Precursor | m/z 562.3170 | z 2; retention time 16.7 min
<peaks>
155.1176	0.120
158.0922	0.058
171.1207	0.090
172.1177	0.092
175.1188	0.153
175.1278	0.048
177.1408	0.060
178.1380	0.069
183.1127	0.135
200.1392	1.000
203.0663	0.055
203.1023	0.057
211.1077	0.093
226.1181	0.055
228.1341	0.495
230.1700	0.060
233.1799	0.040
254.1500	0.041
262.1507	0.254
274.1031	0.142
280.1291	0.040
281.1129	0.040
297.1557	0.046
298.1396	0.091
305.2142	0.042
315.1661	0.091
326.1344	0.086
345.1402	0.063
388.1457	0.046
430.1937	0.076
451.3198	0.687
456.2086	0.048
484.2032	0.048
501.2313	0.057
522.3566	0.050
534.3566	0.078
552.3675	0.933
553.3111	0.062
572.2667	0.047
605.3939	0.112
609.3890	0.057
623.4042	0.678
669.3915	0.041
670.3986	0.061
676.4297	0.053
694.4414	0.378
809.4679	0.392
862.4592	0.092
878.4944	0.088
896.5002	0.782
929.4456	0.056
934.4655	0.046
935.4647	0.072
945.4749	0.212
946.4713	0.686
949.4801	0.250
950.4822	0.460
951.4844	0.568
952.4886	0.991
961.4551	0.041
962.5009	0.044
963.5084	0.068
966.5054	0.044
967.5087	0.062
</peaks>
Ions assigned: 451.32 y1 +K[+304.2071] | 552.37 y2 +T | 623.40 y3 +A | 694.44 y4 +A | 809.47 y5 +D | 896.50 y6 +S | 228.13 b2 +NL | 315.17 b3 +S | 430.19 b4 +D | 501.23 b5 +A | 572.27 b6 +A | 534.36 y2-H2O | 605.39 y3-H2O | 676.43 y4-H2O | 878.49 y6-H2O | 211.11 b2-NH3 | 297.16 b3-H2O | 298.14 b3-NH3 | 484.20 b5-NH3 | 200.14 a2 | 553.31 precursor-H2O++ | 203.07 internal SD | 274.10 internal SDA | 345.14 internal SDAA | 305.21 intact tag
Best hit: NLSDAATK[+304.2071] [confident]
PTMs: a TMTpro tag on K8
Theoretical neutral mass: 1122.6205 Da
Precursor mass error: -1.0 ppm
Matched intensity: 55%
Bonds covered: 6 of 7
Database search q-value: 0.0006
Protein's organism: Mus musculus
Residues the ladder does not order: N1-L2

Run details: Source organism: Mus musculus. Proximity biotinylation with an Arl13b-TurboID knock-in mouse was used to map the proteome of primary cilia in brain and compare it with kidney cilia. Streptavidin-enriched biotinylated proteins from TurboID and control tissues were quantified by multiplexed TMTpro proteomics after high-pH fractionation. Conditions of this sample: extract: streptavidin-enriched biotinylated proteins; fraction: fraction 2. Protein cleavage by trypsin. The peptide ions were fragmented by HCD.